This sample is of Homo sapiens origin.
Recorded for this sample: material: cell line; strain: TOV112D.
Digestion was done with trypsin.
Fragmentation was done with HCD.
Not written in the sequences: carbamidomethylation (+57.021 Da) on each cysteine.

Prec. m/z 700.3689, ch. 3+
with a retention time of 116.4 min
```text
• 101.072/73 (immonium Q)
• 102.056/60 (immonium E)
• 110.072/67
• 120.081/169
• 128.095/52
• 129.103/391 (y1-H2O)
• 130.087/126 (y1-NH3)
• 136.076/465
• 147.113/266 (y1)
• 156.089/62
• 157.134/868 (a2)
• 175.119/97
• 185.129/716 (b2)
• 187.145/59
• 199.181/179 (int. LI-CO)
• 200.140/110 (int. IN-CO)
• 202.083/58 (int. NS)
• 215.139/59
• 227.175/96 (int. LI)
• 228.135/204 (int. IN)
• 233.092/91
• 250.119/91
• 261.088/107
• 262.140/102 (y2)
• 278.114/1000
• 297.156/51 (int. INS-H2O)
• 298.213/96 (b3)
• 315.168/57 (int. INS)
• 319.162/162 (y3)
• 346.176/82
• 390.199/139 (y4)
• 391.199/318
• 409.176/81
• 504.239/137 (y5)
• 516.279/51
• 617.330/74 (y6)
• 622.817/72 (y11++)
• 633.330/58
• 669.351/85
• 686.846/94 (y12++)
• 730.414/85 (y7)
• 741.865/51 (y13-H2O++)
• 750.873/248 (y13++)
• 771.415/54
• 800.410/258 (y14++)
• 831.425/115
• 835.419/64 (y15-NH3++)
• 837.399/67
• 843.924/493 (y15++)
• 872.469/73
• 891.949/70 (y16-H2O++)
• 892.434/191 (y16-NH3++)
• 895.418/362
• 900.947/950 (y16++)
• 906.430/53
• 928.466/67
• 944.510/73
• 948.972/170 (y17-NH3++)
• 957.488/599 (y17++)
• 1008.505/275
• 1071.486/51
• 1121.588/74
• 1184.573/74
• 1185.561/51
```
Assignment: ALINSVQQNREDILNAGDK with an M+1 precursor
ID confidence: good
Lower-ranked matches: none found
Modified residues: none | Chemical formula: C87H148N28O32 | Backbone bonds with an ion: 14 of 18 | Protein: Non-structural maintenance of chromosomes element 4 homolog A (NSMCE4A, Q9NXX6) | Order not fixed by the main ion series: A1-L2, N9-D12